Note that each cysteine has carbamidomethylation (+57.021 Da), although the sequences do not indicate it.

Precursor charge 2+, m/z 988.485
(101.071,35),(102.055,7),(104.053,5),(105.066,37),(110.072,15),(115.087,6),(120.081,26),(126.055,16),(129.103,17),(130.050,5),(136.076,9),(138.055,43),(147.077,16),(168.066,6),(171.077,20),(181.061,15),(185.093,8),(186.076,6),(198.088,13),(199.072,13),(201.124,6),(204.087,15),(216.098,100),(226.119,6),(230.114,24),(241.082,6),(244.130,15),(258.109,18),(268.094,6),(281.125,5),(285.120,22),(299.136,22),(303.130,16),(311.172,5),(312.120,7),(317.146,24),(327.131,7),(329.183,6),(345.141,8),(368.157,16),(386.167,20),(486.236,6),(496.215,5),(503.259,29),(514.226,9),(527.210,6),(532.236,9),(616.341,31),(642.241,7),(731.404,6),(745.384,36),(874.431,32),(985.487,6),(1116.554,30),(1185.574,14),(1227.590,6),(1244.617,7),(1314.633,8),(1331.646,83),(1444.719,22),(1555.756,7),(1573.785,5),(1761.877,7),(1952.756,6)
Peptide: SQSTQISQELEELRAEQ
Chance of being right: 0.99
Chemical formula: C80H134N24O34 | Calculated monoisotopic mass: 1974.9494 Da | Source protein: Low affinity immunoglobulin epsilon Fc receptor (FCER2, P06734) | Location: 83-99 | Species: Homo sapiens | Order not fixed by the main ion series: S1-Q2, T4-Q5, E9-L10, R14-E16
Fragment annotation:
* 101.071 = imm(Q)
* 102.055 = imm(E)
* 130.050 = y1-17
* 147.077 = y1
* 198.088 = b2-18
* 199.072 = b2-17
* 201.124 = int(IS)
* 216.098 = b2
* 230.114 = int(TQ)
* 258.109 = y2-18
* 285.120 = b3-18
* 299.136 = int(QST-18)
* 303.130 = b3
* 311.172 = int(QIS-18)
* 317.146 = int(QST)
* 327.131 = int(SQE-18)
* 329.183 = int(QIS)
* 345.141 = int(SQE)
* 386.167 = b4-18
* 486.236 = y4-17
* 503.259 = y4
* 514.226 = b5-18
* 532.236 = b5
* 616.341 = y5
* 745.384 = y6
* 874.431 = y7
* 1116.554 = y9
* 1227.590 = y10-17
* 1244.617 = y10
* 1331.646 = y11
* 1444.719 = y12
* 1555.756 = y13-17

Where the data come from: Sample origin: Homo sapiens. Fragmentation = HCD.